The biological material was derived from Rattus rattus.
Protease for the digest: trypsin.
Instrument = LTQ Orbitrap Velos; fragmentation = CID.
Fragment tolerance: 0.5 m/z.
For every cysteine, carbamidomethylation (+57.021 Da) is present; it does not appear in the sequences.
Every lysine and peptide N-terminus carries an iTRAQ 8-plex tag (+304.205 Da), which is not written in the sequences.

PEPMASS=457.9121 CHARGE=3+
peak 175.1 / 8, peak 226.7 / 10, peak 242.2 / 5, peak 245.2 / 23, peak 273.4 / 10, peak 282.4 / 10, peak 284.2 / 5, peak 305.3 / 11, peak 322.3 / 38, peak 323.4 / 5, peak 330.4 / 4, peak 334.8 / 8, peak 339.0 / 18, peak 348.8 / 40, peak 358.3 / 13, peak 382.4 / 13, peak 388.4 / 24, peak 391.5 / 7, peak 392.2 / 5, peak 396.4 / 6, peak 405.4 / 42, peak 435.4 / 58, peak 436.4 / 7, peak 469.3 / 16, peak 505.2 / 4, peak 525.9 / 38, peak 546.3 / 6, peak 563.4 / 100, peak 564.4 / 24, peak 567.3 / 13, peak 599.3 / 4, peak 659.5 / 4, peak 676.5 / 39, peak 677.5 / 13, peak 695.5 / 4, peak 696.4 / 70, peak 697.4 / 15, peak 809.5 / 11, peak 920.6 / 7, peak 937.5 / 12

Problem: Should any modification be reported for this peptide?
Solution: Yes; oxidation on M1.

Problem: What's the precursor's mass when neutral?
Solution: Using (m/z − 1.00728) × 3, the mass is 1370.714 Da.

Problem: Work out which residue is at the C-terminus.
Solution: R = arginine.

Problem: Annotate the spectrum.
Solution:
175.1 y1
322.3 y2
435.4 y3
563.4 y4
282.4 y4^2
676.5 y5
339.0 y5^2
920.6 y7
226.7 b1^2
567.3 b2
284.2 b2^2
696.4 b3
348.8 b3^2
809.5 b4
405.4 b4^2
937.5 b5
469.3 b5^2
525.9 b6^2
599.3 b7^2
305.3 y2-NH3
546.3 y4-NH3
659.5 y5-NH3
396.4 b4-H2O^2
436.4 y3 M+1
564.4 y4 M+1
677.5 y5 M+1
697.4 b3 M+1

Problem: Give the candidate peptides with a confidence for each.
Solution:
- M[Oxidation]DELQLFR, 0.99

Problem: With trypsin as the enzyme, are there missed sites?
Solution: Zero missed sites.

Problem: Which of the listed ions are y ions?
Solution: y1, y2, y3, y4, y5 and y7.

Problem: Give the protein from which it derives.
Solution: Transitional endoplasmic reticulum ATPase (Vcp, P46462, Rattus norvegicus), residues 46 to 53.

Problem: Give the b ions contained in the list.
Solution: b1, b2, b3, b4, b5, b6 and b7.